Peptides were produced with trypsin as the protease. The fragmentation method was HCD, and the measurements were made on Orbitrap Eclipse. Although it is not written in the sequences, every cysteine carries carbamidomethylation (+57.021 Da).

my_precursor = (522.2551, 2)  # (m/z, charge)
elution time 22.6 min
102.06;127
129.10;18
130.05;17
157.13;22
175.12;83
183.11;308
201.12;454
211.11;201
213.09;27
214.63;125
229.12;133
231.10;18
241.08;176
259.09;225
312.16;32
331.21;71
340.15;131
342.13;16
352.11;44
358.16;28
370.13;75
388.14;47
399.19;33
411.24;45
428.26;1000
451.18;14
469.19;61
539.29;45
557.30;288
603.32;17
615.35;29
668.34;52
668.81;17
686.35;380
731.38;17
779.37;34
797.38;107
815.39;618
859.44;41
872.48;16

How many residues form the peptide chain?
Residues: 9.

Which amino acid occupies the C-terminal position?
The residue is arginine (R).

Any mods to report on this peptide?
No, none to report.

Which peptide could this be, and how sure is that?
EVEEEPGVR, 99%

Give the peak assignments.
ion	m/z
y4	428.26
y7	815.39
a2	201.12
y6	686.35
y5	557.30
internal-EE	259.09
b2-H2O	211.11
internal-EE-H2O	241.08
b2	229.12
b3-H2O	340.15
a1	102.06
y4++	214.63
y7-H2O	797.38
y1	175.12
internal-EEE-H2O	370.13
y3	331.21
b4-H2O	469.19
y6-H2O	668.34
internal-EEE	388.14
y4-NH3	411.24
y5-H2O	539.29
y7-H2O++	399.19
b3	358.16
internal-EE-CO	231.10

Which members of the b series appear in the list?
b2 and b3.